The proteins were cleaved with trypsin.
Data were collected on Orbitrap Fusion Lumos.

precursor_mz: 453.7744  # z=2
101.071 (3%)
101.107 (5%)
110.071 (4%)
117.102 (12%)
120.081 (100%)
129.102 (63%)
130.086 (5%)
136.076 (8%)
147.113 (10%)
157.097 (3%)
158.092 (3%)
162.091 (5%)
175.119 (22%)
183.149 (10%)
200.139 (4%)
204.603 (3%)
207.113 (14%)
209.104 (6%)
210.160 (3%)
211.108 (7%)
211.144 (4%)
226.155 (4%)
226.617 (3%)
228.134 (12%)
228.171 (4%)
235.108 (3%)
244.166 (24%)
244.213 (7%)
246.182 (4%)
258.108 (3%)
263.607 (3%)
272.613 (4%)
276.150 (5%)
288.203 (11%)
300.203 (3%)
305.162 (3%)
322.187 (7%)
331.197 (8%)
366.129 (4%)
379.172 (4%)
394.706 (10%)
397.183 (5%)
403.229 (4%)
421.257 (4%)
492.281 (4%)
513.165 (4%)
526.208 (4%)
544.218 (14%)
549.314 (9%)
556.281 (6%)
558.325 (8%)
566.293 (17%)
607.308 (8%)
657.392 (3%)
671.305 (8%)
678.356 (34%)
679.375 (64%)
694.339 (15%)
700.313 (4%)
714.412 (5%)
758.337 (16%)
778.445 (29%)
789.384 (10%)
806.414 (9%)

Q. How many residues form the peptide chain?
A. 7 residues.

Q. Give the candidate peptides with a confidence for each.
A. KVLYIDR
Match probability: 0.99

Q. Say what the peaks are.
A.
ion	m/z
a(1)+	101.107
imm Y	136.076
y(1)-NH3+	158.092
y(1)+	175.119
b(2)-H2O+	210.160
b(2)-NH3+	211.144
b(2)+	228.171
b(5)-H2O++	300.203
y(3)+	403.229
y(4)+	566.293
y(5)+	679.375
b(6)-H2O+	714.412
y(6)+	778.445
Apparently also in the isolation window: AHSTM[Oxidation]VGVNLSPK (3+), giving y(1)+ 147.113, b(2)+ 209.104, y(2)+ 244.166, y(3)+ 331.197, b(4)+ 397.183, b(5)+ 544.218, y(5)+ 558.325, y(6)+ 657.392